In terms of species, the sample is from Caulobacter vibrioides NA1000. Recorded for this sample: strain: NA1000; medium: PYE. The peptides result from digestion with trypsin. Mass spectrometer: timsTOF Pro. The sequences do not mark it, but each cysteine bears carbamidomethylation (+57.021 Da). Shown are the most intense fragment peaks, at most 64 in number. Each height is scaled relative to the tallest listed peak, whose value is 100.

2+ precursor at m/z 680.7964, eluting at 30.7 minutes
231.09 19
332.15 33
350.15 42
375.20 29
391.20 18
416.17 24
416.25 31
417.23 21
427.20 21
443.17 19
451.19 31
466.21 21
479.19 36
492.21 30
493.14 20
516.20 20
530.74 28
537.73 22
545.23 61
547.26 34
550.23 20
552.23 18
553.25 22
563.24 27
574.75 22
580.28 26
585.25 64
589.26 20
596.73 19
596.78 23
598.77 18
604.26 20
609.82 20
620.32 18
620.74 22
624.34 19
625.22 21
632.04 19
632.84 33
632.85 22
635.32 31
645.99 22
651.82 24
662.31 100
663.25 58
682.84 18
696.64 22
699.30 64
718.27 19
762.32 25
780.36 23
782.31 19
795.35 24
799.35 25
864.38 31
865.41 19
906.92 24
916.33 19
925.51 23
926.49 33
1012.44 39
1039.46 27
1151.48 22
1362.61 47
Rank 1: AGATDFVGYETTE (80%)
Neutral mass: 1359.578 Da
Labelled peaks:
  350.15 y3+
  416.17 b5+
  479.19 y4+
  545.23 b6-H2O+
  563.24 b6+
  662.31 b7+
  864.38 b9-H2O+